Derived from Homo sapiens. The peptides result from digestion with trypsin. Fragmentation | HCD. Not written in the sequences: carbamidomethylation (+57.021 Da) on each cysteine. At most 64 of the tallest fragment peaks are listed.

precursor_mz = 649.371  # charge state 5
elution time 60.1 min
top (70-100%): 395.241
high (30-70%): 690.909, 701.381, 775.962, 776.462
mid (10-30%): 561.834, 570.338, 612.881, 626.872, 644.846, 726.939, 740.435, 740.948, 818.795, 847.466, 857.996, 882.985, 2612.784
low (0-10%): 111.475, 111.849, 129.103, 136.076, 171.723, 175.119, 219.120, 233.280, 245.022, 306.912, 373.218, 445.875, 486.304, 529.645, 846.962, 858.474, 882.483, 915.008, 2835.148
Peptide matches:
* RAIQRVVGSATLQVAYKLGNNVDFRIPTR [90%]
Mods: none; Formula: C143H240N46O40; Theoretical neutral mass: 3241.8160 Da; Share of listed intensity explained: 73%; Backbone bonds with an ion: 11 of 28; Species: Homo sapiens; Neutral mass: 3241.819 Da; Order taken from the database: R1-T11, Y16-K17, G19-D23, F24-R25, P27-T28
Fragment matches:
175.119	y1
373.218	y3
486.304	y4
395.241	y6++
644.846	y11++
701.381	y12++
846.962	y14++
882.483	y15++
570.338	b11++
626.872	b12++
690.909	b13++
740.435	b14++
775.962	b15++
818.795	b23+++
136.076	immonium Y
776.462	b15++ 13C
847.466	y14++ 13C
882.985	y15++ 13C